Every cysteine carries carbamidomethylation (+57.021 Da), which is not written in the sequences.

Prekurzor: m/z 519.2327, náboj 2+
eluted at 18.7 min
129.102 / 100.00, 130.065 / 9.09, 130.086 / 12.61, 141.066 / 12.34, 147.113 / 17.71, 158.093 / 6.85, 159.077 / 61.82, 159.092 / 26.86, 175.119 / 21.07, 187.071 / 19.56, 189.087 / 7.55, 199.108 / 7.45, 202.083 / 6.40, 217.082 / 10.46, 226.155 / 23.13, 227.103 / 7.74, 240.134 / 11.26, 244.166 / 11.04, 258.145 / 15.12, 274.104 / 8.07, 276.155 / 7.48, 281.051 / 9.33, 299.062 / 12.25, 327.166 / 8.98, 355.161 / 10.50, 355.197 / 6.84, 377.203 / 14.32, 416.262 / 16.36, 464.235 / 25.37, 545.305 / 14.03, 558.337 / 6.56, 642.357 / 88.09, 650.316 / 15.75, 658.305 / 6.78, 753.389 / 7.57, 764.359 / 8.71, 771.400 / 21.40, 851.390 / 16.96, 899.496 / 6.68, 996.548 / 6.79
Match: DASNWSTEK
Posterior probability: 0.99
PTMs: none
Calculated mass: 1036.4462 Da
Matched intensity: 50%
Bond coverage: 7 of 8
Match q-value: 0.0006
Source protein: Activator of 90 kDa heat shock protein ATPase homolog 1 (Ahsa1, Q8BK64)
Organism: Mus musculus
Observed mass: 1036.451 Da
Matched peaks:
m/z 147.113: y1
m/z 276.155: y2
m/z 377.203: y3
m/z 464.235: y4
m/z 650.316: y5
m/z 764.359: y6
m/z 851.390: y7
m/z 187.071: b2
m/z 274.104: b3
m/z 129.102: y1-H2O
m/z 130.086: y1-NH3
m/z 258.145: y2-H2O
m/z 159.077: a2
m/z 159.092: immonium W

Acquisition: The sample was prepared from Mus musculus. Experimental condition: strain: C57BL/6J; material: isolated lung alveolar type 2 cells; genotype: Sftpc I73T knock-in (I73T/CreERT). Digestion was done with trypsin. These are HCD spectra acquired on Q Exactive HF.